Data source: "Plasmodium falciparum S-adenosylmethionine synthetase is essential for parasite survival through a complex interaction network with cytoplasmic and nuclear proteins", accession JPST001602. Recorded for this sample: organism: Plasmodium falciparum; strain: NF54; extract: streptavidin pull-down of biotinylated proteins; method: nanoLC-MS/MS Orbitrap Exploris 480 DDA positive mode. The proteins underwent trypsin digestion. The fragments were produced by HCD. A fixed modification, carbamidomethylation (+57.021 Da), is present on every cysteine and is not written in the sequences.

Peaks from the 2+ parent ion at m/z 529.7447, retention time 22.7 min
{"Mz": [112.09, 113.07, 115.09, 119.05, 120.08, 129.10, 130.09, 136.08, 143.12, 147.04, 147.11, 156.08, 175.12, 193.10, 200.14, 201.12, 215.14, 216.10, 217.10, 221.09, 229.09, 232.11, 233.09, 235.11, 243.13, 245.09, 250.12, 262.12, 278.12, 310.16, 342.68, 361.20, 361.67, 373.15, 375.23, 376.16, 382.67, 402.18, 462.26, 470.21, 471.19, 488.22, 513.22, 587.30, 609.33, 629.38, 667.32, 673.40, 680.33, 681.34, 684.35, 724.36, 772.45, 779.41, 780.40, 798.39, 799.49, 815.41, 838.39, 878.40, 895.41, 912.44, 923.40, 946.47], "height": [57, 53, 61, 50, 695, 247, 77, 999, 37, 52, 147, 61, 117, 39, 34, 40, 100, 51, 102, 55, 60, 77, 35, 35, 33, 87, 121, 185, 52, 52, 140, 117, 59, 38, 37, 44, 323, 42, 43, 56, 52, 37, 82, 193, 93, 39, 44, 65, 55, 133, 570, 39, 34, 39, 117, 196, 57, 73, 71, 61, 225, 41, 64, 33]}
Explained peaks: 120.08 imm(F), 129.10 y1-H2O, 130.09 y1-NH3, 136.08 imm(Y), 147.11 y1, 193.10 a2, 221.09 b2, 375.23 y3, 462.26 y4, 609.33 y5, 724.36 y6, 838.39 y7, 878.40 y8-NH3, 895.41 y8
Best candidate: YGNDFSLDK
Match confidence: 99%
Mods: none | Theoretical neutral mass: 1057.4716 Da | Precursor error: +3.0 ppm | Share of listed intensity explained: 40% | Backbone bonds with an ion: 7 of 8 | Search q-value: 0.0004 | Precursor neutral mass: 1057.475 Da | Order taken from the database: L7-D8
Probable co-eluting peptide: FNNPPEWR, 2+, precursor 530.26. Ions: 175.12 y1, 361.20 y2, 376.16 b3, 587.30 y4, 684.35 y5, 798.39 y6